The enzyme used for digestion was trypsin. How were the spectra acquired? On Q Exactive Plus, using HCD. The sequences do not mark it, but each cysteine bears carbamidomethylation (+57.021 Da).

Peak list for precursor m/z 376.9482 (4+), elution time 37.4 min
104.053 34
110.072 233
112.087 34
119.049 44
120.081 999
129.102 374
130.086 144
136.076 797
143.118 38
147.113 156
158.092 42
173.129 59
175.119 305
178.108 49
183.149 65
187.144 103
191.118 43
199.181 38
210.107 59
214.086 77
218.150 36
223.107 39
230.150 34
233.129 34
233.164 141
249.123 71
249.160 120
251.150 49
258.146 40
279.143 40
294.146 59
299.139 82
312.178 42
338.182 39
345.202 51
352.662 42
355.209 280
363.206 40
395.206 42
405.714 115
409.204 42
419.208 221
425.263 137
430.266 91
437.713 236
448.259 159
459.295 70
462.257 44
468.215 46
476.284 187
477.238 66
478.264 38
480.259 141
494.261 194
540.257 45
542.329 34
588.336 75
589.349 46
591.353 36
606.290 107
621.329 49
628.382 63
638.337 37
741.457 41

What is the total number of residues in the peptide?
A total of 12 residues.

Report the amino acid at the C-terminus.
R = arginine.

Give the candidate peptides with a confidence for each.
RRDEM[Oxidation]LGLVPM[Oxidation]R
Estimated confidence: 0.99

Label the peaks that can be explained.
| m/z | ion |
|---|---|
| 175.12 | y1 |
| 419.21 | y3 |
| 210.11 | y3²⁺ |
| 279.14 | b4²⁺ |
| 352.66 | b5²⁺ |
| 409.20 | b6²⁺ |
| 437.71 | b7²⁺ |
| 494.26 | b8²⁺ |
| 158.09 | y1-NH3 |
| 355.21 | y3-CH4SO |
| 178.11 | y3-CH4SO²⁺ |
| 540.26 | b4-NH3 |
| 104.05 | Imm-M |
| 112.09 | Imm-R-NH3 |